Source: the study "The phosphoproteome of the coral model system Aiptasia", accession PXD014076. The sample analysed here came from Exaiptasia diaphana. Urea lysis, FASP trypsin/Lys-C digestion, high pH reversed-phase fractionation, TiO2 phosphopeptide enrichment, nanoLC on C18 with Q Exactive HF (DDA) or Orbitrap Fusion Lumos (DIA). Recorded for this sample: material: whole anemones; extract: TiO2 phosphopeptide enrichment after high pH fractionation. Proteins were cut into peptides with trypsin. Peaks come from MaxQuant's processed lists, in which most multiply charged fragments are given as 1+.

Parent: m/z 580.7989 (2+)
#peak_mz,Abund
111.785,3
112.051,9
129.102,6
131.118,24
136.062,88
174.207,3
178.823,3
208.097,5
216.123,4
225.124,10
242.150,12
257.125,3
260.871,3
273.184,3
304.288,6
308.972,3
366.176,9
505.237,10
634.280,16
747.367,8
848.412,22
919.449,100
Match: LQATLEENSR [very strong]
Modified residues: none
Formula: C47H81N15O19
Precursor mass error: -0.1 ppm
Intensity explained: 51%
Protein: Uncharacterized protein (A0A913WWE5)
Residues: 2349-2358
Protein's organism: Exaiptasia diaphana
Neutral mass: 1159.583 Da
Residues the ladder does not order: L1-Q2, E7-R10
Fragment assignments: 225.12 b2-NH3, 242.15 b2, 505.24 y4, 634.28 y5, 747.37 y6, 848.41 y7, 919.45 y8